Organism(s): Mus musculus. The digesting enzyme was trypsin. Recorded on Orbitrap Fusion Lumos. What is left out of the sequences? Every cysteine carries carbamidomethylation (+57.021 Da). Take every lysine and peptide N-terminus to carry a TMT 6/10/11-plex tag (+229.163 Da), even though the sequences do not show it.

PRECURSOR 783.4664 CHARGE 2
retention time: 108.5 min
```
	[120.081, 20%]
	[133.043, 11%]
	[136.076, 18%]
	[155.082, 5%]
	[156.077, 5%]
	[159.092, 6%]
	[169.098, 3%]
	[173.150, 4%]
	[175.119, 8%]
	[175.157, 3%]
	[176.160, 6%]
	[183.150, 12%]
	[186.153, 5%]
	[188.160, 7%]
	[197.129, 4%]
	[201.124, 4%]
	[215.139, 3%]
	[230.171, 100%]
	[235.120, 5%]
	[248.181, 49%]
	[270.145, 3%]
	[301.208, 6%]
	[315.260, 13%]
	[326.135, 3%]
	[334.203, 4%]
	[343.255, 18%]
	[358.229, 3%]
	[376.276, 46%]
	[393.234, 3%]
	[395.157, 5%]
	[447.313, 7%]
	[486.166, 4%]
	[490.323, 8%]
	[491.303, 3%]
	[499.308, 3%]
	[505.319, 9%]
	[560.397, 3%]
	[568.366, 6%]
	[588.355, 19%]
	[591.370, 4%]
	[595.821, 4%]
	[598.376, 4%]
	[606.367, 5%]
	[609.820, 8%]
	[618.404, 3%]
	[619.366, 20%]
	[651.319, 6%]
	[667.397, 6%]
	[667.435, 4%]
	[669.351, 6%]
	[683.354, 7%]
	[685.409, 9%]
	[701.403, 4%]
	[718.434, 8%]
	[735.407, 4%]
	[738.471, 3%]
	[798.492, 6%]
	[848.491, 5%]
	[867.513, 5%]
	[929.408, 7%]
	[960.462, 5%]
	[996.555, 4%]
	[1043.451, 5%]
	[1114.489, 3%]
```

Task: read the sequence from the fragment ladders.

The precursor appears at m/z 783.4664 with charge 2+; its neutral mass is 1564.918 Da.

The y ions, taken from the C-terminus, build up from water plus a proton (19.018):
y1 376.276: +357.258 = K(+229.16)
y2 505.319: +129.043 = E
y3 606.367: +101.048 = T
y4 735.407: +129.040 = E
y5 848.491: +113.084 = L/I
Gap between the last y ion and the whole peptide (MH+): 717.43 = a gap, left open

b series read N-terminus first; origin at a proton (1.007):
b1 343.255: +342.248 = L/I with the terminal +229.16
b2 490.323: +147.068 = F
b3 619.366: +129.043 = E
b4 718.434: +99.068 = V

Record: peptide LFEVIETEK, matched; mass 1564.912 Da, calculated. The steps do not tell L from I, so the letters chosen there are not shown by the ladders.

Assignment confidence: very strong, 99%
Interpreted peaks: 120.081 immonium F; 230.171 tag ion; 315.260 a1; 343.255 b1; 376.276 y1; 490.323 b2; 505.319 y2; 588.355 y3-18; 591.370 a3; 606.367 y3; 619.366 b3; 718.434 b4; 735.407 y4; 848.491 y5